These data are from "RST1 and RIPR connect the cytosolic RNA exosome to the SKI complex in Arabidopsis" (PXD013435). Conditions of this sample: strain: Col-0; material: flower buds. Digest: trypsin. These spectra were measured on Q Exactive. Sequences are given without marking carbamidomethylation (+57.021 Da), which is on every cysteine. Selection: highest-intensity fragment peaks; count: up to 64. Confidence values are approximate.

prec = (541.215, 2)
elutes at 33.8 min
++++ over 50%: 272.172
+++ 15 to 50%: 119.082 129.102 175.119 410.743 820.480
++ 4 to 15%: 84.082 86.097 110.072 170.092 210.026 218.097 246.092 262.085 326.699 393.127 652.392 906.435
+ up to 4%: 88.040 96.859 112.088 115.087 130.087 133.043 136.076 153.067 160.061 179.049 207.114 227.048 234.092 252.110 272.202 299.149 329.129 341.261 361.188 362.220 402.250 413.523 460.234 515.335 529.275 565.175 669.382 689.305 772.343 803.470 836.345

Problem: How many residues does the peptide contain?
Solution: 9 residues.

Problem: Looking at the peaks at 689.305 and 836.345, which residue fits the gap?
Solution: The two peaks differ by 147.040; this matches methionine (M) with oxidation, residue mass 147.035.

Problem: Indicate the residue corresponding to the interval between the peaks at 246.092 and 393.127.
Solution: Here the gap is 147.035, a match for methionine (M) with oxidation with its residue mass of 147.035.

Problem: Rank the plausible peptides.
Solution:
1) NMM[Oxidation]CAADPR | very high, 98%

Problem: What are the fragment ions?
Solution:
* 272.172 = y2
* 175.119 = y1
* 246.092 = b2
* 218.097 = a2
* 393.127 = b3
* 529.275 = y5
* 112.088 = immonium R-17
* 689.305 = y6
* 772.343 = y7-64
* 836.345 = y7
* 329.129 = b3-64
* 88.040 = immonium D
* 133.043 = immonium C(cam)

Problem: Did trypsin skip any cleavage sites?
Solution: No.

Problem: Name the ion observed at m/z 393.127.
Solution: m/z 393.127 is identified as b3, representing the first 3 residues (NMM), charge 1+.

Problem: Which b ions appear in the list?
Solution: b2 and b3.